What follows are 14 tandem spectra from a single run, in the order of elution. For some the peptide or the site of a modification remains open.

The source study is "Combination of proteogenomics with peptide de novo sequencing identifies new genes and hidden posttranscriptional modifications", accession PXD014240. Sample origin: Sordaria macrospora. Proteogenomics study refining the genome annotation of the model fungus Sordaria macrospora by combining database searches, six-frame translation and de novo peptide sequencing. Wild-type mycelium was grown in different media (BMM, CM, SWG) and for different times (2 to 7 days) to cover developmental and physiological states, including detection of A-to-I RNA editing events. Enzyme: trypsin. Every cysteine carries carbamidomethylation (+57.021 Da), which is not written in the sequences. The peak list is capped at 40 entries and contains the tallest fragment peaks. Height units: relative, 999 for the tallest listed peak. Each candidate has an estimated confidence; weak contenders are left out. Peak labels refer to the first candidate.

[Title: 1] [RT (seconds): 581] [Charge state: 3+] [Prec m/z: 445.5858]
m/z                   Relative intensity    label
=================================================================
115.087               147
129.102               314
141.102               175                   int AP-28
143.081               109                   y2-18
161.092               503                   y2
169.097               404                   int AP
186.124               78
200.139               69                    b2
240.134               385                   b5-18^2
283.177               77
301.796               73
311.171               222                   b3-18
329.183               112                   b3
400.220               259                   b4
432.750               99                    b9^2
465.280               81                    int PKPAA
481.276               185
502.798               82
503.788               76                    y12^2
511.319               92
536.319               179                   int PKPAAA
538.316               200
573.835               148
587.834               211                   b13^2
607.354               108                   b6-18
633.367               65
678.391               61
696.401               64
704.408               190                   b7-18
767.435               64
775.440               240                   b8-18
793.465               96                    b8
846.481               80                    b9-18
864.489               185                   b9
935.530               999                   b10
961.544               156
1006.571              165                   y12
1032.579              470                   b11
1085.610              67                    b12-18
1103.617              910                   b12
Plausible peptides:
- KAEAPKPAAAPAAAA (prob. 0.99)

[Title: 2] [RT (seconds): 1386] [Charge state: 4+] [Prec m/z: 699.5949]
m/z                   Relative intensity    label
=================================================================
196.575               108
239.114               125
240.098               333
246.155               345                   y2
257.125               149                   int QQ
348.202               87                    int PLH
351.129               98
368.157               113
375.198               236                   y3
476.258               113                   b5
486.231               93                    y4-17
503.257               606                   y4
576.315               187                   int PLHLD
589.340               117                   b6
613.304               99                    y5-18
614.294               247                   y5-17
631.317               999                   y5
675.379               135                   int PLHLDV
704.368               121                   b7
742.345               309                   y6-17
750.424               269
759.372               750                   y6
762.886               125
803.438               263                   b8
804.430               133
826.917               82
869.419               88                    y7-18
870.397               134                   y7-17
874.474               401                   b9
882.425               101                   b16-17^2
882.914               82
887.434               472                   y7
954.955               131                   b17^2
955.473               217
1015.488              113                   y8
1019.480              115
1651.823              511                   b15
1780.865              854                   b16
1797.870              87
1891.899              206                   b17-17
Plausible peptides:
- GAPLHLDVAQQQHQQEQQQQQEAR (prob. 0.99)

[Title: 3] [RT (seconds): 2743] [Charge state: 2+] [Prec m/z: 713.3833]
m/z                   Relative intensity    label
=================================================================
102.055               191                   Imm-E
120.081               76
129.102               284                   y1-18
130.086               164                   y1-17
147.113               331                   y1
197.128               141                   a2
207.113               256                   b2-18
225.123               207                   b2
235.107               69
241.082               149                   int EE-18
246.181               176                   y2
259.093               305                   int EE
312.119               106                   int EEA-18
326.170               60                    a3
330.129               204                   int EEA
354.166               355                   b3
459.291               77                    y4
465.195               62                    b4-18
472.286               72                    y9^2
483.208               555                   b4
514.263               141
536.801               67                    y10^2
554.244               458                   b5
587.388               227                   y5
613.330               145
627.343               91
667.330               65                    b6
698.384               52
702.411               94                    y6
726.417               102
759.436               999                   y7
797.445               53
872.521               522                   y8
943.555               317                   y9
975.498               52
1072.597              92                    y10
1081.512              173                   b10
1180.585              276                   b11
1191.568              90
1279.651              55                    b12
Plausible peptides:
- (-18.01)-ELEEAIGDKNVVK (prob. 0.75)

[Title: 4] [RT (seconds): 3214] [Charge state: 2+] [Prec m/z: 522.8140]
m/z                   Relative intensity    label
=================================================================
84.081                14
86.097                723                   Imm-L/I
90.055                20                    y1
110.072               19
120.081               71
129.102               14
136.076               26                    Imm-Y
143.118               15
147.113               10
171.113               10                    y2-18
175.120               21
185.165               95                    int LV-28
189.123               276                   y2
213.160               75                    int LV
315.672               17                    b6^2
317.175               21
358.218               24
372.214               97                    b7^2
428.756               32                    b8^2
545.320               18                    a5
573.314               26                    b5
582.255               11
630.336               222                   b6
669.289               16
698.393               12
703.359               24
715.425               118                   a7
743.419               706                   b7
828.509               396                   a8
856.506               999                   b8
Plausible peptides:
- RPYGVGLLVA (prob. 0.99)

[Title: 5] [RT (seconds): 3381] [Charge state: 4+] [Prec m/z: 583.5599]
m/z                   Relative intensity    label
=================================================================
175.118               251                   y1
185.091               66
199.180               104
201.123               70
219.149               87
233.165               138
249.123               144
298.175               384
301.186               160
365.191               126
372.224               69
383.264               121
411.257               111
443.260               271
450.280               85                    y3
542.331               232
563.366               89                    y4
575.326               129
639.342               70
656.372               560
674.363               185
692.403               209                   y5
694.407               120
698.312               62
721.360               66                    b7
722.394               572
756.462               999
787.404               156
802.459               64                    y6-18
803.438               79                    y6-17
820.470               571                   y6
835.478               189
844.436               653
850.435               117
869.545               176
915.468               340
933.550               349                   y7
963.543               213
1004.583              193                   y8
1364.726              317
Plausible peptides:
- GLKM(+15.99)SSTFVGNSTAIQELFKR picked at isotope +1 (prob. 0.85)

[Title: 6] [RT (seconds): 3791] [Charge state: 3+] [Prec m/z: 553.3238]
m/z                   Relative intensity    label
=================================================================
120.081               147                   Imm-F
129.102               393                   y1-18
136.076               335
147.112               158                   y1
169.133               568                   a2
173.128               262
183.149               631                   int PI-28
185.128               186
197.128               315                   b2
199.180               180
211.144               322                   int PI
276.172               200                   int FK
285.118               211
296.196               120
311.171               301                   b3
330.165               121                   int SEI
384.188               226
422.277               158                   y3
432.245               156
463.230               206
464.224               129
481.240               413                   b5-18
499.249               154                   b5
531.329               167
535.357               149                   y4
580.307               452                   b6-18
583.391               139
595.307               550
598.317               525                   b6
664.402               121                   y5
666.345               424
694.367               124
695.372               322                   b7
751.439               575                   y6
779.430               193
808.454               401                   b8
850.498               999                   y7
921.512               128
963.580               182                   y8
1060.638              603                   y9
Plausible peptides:
- PVNSTVPIVSEIFKK (prob. 0.99)

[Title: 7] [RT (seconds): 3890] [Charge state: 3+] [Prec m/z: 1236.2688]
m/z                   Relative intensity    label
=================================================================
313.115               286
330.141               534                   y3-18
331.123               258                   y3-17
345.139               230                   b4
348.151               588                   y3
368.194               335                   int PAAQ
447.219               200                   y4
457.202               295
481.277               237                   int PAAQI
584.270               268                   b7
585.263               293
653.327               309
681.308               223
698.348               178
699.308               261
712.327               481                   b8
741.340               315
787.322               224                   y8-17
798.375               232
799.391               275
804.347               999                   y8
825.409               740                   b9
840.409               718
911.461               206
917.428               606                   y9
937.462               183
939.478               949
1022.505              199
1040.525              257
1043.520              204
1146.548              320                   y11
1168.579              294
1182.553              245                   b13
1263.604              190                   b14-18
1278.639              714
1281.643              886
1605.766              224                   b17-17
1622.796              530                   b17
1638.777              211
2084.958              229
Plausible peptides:
- SAGEPAAQIGDGQVQNVPAKEGEEVVTQIGDGQVQNS (prob. 0.90)

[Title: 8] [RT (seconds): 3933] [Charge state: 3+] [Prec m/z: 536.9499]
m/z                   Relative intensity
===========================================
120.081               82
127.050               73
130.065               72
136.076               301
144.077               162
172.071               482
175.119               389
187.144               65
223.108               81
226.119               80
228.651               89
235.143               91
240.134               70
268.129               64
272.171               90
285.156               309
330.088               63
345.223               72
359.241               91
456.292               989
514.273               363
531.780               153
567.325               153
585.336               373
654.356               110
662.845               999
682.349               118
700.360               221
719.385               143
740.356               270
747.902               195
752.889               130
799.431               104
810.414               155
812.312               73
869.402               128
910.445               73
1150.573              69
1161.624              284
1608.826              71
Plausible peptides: no reliable match

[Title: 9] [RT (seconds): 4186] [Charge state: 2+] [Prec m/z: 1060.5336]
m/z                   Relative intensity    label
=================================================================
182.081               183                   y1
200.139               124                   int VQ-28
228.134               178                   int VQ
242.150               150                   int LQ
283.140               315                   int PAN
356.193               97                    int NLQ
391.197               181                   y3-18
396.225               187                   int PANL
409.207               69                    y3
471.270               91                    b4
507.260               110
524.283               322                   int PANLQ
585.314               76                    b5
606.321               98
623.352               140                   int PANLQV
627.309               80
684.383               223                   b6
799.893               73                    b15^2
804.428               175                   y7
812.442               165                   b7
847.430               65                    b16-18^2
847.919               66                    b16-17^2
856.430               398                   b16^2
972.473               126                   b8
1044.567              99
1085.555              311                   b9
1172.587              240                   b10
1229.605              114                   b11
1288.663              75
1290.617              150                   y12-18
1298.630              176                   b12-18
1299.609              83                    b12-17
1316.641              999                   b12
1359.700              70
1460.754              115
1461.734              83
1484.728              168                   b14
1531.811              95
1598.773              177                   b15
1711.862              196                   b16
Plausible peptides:
- KWGVNVQCLSGSPANLQVY (prob. 0.99)

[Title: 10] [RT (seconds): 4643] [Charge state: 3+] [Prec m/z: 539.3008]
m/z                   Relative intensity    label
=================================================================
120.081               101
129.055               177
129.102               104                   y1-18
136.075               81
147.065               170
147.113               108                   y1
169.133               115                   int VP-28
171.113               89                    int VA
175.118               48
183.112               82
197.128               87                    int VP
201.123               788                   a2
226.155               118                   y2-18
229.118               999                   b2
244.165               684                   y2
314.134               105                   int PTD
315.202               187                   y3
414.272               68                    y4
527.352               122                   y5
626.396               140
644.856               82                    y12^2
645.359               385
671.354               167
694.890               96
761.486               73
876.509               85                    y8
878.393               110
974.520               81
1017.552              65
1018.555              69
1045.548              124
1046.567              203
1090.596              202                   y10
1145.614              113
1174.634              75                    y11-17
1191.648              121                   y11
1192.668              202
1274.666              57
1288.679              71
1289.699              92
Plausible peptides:
- VEVPTDVDVILVAPK plus a sodium ion in place of a proton (+21.982 Da), site not determined (prob. 0.90)

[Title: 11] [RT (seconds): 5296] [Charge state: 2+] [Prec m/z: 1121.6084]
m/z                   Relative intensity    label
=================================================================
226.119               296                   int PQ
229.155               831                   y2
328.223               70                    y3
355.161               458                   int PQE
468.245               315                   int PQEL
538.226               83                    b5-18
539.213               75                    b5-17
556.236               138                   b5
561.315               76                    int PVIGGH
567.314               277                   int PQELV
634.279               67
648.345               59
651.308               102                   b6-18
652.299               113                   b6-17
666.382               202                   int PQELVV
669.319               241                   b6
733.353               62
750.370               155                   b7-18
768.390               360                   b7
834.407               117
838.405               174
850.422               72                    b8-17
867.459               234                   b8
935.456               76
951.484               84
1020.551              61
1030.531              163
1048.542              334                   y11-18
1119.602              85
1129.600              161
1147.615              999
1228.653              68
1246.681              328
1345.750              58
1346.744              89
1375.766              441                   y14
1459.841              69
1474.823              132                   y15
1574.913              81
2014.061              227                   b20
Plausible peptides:
- SNPQELVVPVIGGHSGETIVPL (prob. 0.90)

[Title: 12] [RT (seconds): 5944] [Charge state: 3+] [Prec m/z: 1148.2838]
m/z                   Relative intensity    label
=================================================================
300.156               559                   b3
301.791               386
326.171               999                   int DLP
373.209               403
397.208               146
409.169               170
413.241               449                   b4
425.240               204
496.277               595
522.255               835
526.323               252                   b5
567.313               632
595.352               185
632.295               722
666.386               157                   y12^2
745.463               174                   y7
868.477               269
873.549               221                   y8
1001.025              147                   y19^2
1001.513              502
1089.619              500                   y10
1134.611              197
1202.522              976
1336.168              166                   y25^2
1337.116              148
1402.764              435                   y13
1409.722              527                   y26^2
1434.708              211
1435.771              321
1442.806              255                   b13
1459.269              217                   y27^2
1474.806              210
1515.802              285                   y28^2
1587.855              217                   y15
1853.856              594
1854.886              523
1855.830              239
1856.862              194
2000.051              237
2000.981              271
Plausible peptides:
- DALLLVFAN(+0.98)KQDLPNAMNAAEITDKLGLSSLR (prob. 0.55)
- DALLLVFANKQ(+0.98)DLPNAMNAAEITDKLGLSSLR (prob. 0.15)
- DALLLVFANKQDLPN(+0.98)AMNAAEITDKLGLSSLR (prob. 0.15)
The fragments leave the site open.

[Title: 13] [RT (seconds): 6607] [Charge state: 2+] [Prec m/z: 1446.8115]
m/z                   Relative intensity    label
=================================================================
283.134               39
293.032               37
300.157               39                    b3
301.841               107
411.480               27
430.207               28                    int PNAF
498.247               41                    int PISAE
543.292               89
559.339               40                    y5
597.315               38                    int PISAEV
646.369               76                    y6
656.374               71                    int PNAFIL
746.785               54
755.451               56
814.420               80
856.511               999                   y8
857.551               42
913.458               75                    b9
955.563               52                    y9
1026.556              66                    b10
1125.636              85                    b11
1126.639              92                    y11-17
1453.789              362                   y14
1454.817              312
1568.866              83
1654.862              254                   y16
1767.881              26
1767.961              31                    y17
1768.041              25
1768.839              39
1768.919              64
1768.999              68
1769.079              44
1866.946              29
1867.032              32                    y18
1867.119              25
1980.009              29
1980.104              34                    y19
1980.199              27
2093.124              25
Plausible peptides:
- AEVAPNAFILVISNPVNSTVPISAEVLK (prob. 0.90)

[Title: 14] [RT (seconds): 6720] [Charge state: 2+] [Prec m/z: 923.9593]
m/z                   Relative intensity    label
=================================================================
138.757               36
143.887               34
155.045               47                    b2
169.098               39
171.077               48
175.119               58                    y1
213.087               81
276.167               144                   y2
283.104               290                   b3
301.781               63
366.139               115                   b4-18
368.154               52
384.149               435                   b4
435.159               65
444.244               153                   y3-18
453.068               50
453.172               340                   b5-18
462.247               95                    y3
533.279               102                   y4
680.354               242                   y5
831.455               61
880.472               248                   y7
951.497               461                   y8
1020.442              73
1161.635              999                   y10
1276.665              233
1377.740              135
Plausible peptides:
- GN(-17.03)QTSTNPIASIFAWTR (prob. 0.70)